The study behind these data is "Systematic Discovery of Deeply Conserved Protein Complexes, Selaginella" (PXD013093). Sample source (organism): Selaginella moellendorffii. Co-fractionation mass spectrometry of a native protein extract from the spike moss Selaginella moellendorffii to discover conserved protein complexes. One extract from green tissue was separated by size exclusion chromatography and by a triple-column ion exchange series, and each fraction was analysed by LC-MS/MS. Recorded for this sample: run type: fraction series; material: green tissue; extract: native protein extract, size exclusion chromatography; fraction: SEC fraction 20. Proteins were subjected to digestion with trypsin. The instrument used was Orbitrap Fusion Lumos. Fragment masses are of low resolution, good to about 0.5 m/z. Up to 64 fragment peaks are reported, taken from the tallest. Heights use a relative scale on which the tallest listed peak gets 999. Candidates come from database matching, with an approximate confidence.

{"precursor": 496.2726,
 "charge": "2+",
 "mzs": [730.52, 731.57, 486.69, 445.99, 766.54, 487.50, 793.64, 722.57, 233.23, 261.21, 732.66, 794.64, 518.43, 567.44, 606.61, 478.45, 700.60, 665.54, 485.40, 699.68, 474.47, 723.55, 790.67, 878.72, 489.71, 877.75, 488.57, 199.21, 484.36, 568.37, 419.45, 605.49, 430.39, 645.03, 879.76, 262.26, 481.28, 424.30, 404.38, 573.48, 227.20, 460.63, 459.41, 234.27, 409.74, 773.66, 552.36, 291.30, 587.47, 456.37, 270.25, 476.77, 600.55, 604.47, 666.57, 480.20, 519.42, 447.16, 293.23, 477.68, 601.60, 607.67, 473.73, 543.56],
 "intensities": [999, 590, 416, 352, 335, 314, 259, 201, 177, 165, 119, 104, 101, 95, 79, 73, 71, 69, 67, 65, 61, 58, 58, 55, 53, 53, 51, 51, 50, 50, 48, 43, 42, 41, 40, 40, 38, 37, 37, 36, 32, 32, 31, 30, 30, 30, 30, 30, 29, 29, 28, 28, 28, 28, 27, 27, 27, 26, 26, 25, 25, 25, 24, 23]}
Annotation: y3 at 419.45, y4 at 518.43, y5 at 665.54, y6 at 722.57, y7 at 793.64, y8^2 at 445.99, b2 at 199.21, b3 at 270.25, b5 at 474.47, b6 at 573.48, b5-H2O at 456.37, y4 iso1 at 519.42, y5 iso1 at 666.57, y6 iso1 at 723.55, y7 iso1 at 794.64
Suggested sequence: TPAGFVMLR
Certainty: 99%
Error: -1.4 ppm
Bond coverage: 6 of 8
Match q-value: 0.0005
Observed mass: 990.531 Da